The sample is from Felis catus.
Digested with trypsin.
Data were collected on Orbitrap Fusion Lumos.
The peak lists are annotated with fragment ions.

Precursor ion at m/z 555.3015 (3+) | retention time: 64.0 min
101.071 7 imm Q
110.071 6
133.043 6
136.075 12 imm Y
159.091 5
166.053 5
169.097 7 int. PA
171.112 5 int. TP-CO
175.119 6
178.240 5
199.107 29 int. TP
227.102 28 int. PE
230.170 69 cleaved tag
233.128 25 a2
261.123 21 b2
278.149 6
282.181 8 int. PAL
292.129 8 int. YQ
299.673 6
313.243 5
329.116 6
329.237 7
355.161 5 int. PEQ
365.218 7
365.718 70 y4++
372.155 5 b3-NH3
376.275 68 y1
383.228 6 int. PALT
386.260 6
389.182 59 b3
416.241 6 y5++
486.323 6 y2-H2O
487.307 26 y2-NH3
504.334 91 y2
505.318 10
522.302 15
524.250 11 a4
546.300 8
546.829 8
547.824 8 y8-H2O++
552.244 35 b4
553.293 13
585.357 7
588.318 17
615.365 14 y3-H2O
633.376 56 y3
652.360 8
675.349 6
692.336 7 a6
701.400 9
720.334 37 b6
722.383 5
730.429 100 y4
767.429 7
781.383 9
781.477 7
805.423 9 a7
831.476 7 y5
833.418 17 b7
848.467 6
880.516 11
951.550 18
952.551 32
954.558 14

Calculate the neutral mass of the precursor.
In daltons, 1662.883, from (m/z − 1.00728) × 3.

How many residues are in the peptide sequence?
12 residues in total.

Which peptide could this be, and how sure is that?
#1 PYQYPALTPEQK(+229.16)	confident

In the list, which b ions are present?
b2, b3, b4, b6 and b7.

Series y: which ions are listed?
y1, y2, y3, y4 and y5.